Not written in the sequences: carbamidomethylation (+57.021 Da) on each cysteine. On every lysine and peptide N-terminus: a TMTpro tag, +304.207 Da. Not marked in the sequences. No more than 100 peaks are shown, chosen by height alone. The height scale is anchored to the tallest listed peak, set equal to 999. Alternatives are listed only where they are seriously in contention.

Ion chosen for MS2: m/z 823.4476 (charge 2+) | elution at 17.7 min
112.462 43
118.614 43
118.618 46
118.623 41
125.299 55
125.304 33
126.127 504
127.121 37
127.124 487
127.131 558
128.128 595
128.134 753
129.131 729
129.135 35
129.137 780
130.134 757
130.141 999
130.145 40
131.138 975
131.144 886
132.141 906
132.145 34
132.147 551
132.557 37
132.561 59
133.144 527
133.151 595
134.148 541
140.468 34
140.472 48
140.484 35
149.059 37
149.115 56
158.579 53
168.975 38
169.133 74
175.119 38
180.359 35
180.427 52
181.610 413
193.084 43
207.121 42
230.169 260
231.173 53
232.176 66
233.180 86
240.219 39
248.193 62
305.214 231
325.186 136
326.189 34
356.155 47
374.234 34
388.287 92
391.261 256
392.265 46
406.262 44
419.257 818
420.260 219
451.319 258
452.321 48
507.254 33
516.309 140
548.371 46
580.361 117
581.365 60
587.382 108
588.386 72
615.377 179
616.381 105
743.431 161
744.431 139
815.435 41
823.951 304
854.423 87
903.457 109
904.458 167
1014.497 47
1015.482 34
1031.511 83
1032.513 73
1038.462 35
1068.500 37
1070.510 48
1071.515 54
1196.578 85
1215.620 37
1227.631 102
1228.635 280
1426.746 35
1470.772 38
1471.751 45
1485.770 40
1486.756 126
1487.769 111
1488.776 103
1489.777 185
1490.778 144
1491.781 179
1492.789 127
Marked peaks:
* 126.127 = reporter
* 127.121 = reporter
* 127.124 = reporter
* 127.131 = reporter
* 128.128 = reporter
* 128.134 = reporter
* 129.131 = reporter
* 129.135 = reporter
* 129.137 = reporter
* 130.134 = reporter
* 130.141 = reporter
* 130.145 = reporter
* 131.138 = reporter
* 131.144 = reporter
* 132.141 = reporter
* 132.145 = reporter
* 132.147 = reporter
* 133.144 = reporter
* 133.151 = reporter
* 134.148 = reporter
* 305.214 = intact tag
* 325.186 = int(PVQ)
* 326.189 = int(PVQ) 13C
* 391.261 = a_1
* 392.265 = a_1 13C
* 419.257 = b_1
* 420.260 = b_1 13C
* 451.319 = y_1
* 452.321 = y_1 13C
* 507.254 = y_5-H2O++
* 516.309 = b_2
* 580.361 = y_2
* 581.365 = y_2 13C
* 587.382 = a_3
* 588.386 = a_3 13C
* 615.377 = b_3
* 616.381 = b_3 13C
* 743.431 = b_4
* 744.431 = b_4 13C
* 903.457 = b_5
* 1031.511 = y_5
* 1032.513 = y_5 13C
* 1227.631 = y_7
Peptide call: NPVQCYEK
Estimated probability: 0.99
Mods: only the fixed ones | Precursor mass error: +1.0 ppm | Explained intensity: 76% | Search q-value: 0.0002 | Source protein: THO complex subunit 1 (THOC1, Q96FV9) | Position in protein: 247-254 | Organism: Homo sapiens | Observed mass: 1644.881 Da | Order not shown by the fragments: none

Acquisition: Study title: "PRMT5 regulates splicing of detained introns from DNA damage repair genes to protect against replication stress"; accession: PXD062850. The sample derives from Homo sapiens. The peptides result from digestion with trypsin. Instrument used: Orbitrap Eclipse. Fragmentation used: HCD.